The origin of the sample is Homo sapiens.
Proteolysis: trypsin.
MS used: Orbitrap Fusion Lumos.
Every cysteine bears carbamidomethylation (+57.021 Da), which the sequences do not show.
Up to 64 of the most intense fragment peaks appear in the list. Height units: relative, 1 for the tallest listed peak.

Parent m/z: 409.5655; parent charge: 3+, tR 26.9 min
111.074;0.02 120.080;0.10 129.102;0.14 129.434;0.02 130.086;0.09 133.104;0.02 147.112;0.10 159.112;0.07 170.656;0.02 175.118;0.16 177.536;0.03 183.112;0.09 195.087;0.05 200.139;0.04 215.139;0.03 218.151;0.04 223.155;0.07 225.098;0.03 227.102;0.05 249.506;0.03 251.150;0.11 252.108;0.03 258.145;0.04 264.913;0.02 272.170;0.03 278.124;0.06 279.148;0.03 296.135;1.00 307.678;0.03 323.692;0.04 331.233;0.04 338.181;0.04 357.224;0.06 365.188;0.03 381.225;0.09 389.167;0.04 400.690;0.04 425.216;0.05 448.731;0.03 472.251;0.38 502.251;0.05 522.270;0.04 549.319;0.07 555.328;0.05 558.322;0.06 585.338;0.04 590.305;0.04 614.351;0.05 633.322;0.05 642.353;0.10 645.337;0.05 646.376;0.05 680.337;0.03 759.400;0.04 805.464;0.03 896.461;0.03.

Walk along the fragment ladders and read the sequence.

The precursor appears at m/z 409.5655 with charge 3+; its neutral mass is 1225.675 Da.

y series, C-terminal end first, starting from the mass of water plus a proton (19.018):
y1 147.112: +128.094 = K
y2 218.151: +71.039 = A
y3 331.233: +113.082 = L/I
y5 555.328: +224.095 = perhaps H + S (order unknown)
y6 642.353: +87.025 = S
What remains between the final y ion and the whole peptide (MH+)? 584.33 = a gap, left open

b ladder from the N-terminus, baseline proton = 1.007:
b(n) 357.224: +356.217 = a gap, left open
b(n) 472.251: +115.027 = D
b(n) 585.338: +113.087 = L/I
b(n) 759.400: +174.062 = tentatively S + S
b(n) 896.461: +137.061 = H
Remaining mass between the last b ion and MH+ - H2O: 312.21 = tentatively R + R

Across the two ladders, b 759.400 to the complement of y 555.328: 87.04 = S

Partial sequence: <356.217>DLSSHLAK. L stands for leucine or isoleucine, which have the same mass.

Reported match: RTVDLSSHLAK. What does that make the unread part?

356.217 = RTV (calculated 356.217)
The whole peptide comes to 1225.678 Da, against 1225.675 measured.

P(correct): 0.99
Explained peaks: y1-H2O (129.102) | y1-NH3 (130.086) | y1 (147.112) | y2-H2O (200.139) | y2 (218.151) | y3 (331.233) | internal SHL (338.181) | b3 (357.224) | internal LSSH (425.216) | b8++ (448.731) | b4 (472.251) | y5 (555.328) | b5 (585.338) | y6 (642.353) | b7 (759.400) | b8 (896.461)